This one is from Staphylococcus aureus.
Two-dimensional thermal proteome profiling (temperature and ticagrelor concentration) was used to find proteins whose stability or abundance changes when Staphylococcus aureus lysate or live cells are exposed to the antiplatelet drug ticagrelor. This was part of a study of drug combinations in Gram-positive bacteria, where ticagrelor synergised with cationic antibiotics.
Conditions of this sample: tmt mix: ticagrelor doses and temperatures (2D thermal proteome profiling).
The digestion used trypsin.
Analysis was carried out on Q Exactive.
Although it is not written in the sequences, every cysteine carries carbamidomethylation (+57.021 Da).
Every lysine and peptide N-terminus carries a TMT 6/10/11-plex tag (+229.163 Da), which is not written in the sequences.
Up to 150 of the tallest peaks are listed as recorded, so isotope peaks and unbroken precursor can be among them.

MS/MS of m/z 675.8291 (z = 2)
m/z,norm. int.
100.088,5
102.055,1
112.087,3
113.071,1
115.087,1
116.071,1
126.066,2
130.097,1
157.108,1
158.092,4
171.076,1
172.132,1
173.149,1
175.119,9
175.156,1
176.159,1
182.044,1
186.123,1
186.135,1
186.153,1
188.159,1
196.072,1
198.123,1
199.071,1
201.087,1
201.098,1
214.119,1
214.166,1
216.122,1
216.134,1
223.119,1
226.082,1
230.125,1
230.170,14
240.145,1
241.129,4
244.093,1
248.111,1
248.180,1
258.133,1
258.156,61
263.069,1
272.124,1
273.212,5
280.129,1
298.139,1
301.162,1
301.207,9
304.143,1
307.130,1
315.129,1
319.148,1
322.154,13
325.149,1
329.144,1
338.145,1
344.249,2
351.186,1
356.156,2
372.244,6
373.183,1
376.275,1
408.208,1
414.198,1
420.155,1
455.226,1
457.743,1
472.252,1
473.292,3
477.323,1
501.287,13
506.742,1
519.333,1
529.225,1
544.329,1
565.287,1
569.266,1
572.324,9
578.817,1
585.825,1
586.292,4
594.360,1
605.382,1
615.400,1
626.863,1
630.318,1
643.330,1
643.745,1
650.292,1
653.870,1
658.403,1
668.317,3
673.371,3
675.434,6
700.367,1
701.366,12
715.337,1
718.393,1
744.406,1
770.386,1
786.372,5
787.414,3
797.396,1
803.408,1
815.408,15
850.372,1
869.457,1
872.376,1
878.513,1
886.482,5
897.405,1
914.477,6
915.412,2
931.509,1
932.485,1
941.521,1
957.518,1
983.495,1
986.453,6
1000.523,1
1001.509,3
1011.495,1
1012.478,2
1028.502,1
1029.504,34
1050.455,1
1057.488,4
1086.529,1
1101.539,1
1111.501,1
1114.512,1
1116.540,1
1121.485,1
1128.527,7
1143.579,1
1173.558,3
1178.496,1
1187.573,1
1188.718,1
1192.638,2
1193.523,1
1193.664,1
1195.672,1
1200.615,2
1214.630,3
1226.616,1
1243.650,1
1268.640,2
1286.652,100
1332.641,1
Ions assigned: y2-CH4SO at 258.156; b8 at 1029.504; b6 at 815.408; cleaved tag at 230.170; y2 at 322.154; b3 at 501.287; b5 at 701.366; b1 at 301.207; y1 at 175.119; b4 at 572.324; b2 at 372.244; y9-CH4SO at 986.453; b7 at 914.477; a1 at 273.212; y7-CH4SO at 786.372; a7 at 886.482; y5-CH4SO at 586.292; y1-NH3 at 158.092; a8 at 1001.509; a5 at 673.371; a6 at 787.414; imm. R-NH3 at 112.087; a3 at 473.292; y8-CH4SO at 915.412; b8-NH3 at 1012.478; a2 at 344.249; y3-CH4SO at 373.183; a4 at 544.329; b8-H2O at 1011.495; y6-CH4SO at 715.337; y2-H2O at 304.143; imm. E at 102.055; y1-H2O at 157.108; y3-NH3 at 420.155; y4-CH4SO at 472.252; y5 at 650.292; int(AEN) at 315.129; y9 at 1050.455; b6-H2O at 797.396; int(NVD) at 329.144; y7 at 850.372; int(AEA) at 272.124; int(AENV) at 414.198
Proposed peptide: AAEAENVDM(ox)R
Estimated probability: 0.99
Molecular formula: C51[13C]4H92N15[15N]O21S | Monoisotopic mass: 1349.6448 Da | Bonds covered: 9 of 9 | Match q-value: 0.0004 | Source protein: Translation initiation factor IF-2 (infB, P65133) | Taxon: Staphylococcus aureus | Order not shown by the fragments: none